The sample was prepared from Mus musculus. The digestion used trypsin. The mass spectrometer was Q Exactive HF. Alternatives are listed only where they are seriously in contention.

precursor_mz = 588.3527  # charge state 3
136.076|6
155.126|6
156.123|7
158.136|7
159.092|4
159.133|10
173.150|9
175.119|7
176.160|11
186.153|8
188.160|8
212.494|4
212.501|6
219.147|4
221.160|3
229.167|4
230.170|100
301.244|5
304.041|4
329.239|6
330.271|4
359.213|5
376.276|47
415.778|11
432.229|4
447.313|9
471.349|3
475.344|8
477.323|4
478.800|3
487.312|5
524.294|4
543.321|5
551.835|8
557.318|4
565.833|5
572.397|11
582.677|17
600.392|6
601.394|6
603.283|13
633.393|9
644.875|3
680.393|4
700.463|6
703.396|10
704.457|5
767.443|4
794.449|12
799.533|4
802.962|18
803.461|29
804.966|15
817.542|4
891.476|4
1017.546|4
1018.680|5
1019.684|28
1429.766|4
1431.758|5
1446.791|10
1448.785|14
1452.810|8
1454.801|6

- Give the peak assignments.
  376.276 [y(1) +K[TMT6plex]]; 447.313 [y(2) +A]; 633.393 [y(3) +W]; 891.476 [y(5) +EE]; 524.294 [y(6)++ +R]; 565.833 [b(5)++]; 557.318 [b(5)-NH3++]; 582.677 [p-NH3+++]; 159.092 [immonium W]; 230.170 [tag ion]

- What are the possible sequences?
  [TMT6plex]-K[TMT6plex]EREEWAK[TMT6plex] (prob. 0.98)

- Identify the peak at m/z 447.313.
  Identity of m/z 447.313: y(2) - the last 2 residues (AK), charge 1+.

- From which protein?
  Cytochrome b-c1 complex subunit 7 (Uqcrb, Q9D855), residues 103 to 110.

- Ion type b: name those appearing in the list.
  b5.

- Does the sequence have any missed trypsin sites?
  The enzyme failed to cut after K1 and R3, giving a count of 2.